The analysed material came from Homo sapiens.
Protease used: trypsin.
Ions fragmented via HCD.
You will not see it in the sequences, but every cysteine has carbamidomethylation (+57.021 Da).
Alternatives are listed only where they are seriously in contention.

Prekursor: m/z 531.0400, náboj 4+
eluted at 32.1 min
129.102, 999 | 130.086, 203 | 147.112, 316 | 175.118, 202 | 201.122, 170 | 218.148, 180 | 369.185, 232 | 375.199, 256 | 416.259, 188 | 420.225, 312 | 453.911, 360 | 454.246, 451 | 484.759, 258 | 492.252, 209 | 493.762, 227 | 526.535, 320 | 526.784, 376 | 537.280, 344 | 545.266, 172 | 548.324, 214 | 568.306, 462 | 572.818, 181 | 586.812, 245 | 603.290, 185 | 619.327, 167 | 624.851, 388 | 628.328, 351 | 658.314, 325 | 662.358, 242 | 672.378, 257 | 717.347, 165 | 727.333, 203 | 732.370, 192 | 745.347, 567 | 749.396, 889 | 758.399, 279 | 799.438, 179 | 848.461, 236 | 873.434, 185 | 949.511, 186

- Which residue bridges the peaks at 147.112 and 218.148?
  It works out to 71.036, which fits alanine (A) (residue mass 71.037).

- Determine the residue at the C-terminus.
  Lysine (K)

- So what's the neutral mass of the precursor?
  2120.131 Da [(m/z − 1.00728) × 4].

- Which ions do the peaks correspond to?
  y_1-H2O at 129.10 | y_7 at 749.40 | b_7 at 745.35 | y_11++ at 568.31 | y_12++ at 624.85 | precursor-NH3++++ at 526.78 | b_12-H2O++ at 628.33 | b_10++ at 537.28 | b_6 at 658.31 | precursor-H2O++++ at 526.54 | y_1 at 147.11 | y_4 at 420.23 | b_9-H2O++ at 484.76 | y_7++ at 375.20 | b_11++ at 586.81 | y_6 at 662.36 | y_8 at 848.46 | b_3 at 369.19 | b_9++ at 493.76 | y_5 at 548.32 | y_1-NH3 at 130.09 | b_7-H2O at 727.33 | y_7-NH3 at 732.37 | y_9 at 949.51 | b_8 at 873.43 | y_2 at 218.15 | y_2-NH3 at 201.12 | a_7 at 717.35

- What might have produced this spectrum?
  {"RPDTSTSKISVTVSNKMAAK": "99%"}

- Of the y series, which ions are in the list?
  y1, y2, y4, y5, y6, y7, y8, y9, y11 and y12.

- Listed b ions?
  b3, b6, b7, b8, b9, b10 and b11.